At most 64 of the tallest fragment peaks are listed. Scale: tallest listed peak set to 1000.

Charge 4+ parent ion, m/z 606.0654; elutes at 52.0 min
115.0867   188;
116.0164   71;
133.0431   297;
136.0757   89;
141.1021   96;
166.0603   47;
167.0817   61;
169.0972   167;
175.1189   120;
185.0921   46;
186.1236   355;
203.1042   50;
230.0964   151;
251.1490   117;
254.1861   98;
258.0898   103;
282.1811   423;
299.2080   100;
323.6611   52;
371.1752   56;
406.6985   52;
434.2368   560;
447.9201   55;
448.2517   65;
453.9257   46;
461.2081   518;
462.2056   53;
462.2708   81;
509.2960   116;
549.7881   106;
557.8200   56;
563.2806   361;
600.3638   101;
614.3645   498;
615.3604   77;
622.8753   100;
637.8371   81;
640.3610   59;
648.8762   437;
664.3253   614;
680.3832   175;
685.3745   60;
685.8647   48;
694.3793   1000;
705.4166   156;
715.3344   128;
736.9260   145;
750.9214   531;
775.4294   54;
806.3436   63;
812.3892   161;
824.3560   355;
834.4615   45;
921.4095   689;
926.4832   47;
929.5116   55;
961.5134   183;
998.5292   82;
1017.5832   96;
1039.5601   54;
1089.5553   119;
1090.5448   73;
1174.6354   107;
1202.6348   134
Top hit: LK(+57.02)YGQTIRPIC(+57.02)LPC(+57.02)TEGTTR
Est. probability: 70%
Could also be: (+57.02)-LKYGQTIRPIC(+57.02)LPC(+57.02)TEGTTR, 5%
The fragments leave the site open.
Neutral mass: 2420.232 Da
Fragment ions (best match):
133.04  imm(C(cam))
136.08  imm(Y)
141.10  b(2)-H2O++
175.12  y(1)
185.09  int. TT-H2O
203.10  int. TT
230.10  int. PC(+57.02)-CO
258.09  int. PC(+57.02)
282.18  b(2)-NH3
299.21  b(2)
323.66  y(6)-H2O++
371.18  int. PIC(+57.02)
434.24  y(4)
461.21  y(8)++
462.27  b(3)
509.30  b(8)++
557.82  b(9)++
563.28  y(5)
614.36  b(10)++
664.33  y(6)
685.37  b(11)-H2O++
685.86  b(11)-NH3++
694.38  b(11)++
750.92  b(12)++
806.34  y(7)-H2O
824.36  y(7)
921.41  y(8)
1017.58  b(8)

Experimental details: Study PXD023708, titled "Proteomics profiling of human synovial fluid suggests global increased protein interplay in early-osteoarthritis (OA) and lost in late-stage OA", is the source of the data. The biological material was derived from Homo sapiens. Experimental condition: material: synovial fluid; clinical group: knee osteoarthritis. Proteolytic enzyme: trypsin. MS2 spectra: HCD, acquired on Q Exactive HF-X.